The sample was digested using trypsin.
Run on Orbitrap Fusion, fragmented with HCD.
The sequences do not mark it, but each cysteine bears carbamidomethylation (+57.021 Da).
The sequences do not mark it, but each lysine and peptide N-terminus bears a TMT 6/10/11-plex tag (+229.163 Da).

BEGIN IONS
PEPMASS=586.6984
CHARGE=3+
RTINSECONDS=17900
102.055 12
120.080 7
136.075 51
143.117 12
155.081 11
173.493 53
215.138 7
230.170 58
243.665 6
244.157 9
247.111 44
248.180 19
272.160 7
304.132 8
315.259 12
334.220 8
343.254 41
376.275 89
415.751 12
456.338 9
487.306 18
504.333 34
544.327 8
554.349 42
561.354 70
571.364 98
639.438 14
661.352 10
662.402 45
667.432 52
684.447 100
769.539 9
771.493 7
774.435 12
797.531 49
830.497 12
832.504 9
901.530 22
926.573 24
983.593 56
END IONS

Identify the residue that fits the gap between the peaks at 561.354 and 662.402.
They sit 101.048 apart, and that matches threonine (T) (residue mass 101.048).

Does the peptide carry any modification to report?
No, there is none to report.

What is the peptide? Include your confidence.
{"LLDLLEGLTGQK": 0.99}

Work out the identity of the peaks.
* 102.055 = E immonium
* 215.138 = internal LT
* 230.170 = intact tag
* 244.157 = y2-NH3^2+
* 272.160 = internal GLT
* 315.259 = a1
* 343.254 = b1
* 376.275 = y1
* 456.338 = b2
* 487.306 = y2-NH3
* 504.333 = y2
* 544.327 = y3-NH3
* 561.354 = y3
* 571.364 = b3
* 662.402 = y4
* 684.447 = b4
* 769.539 = a5
* 797.531 = b5
* 832.504 = y6
* 926.573 = b6
* 983.593 = b7

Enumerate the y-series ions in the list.
y1, y2, y3, y4 and y6.

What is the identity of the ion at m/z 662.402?
Assignment for m/z 662.402: y4, i.e. the last 4 residues (TGQK), charge 1+.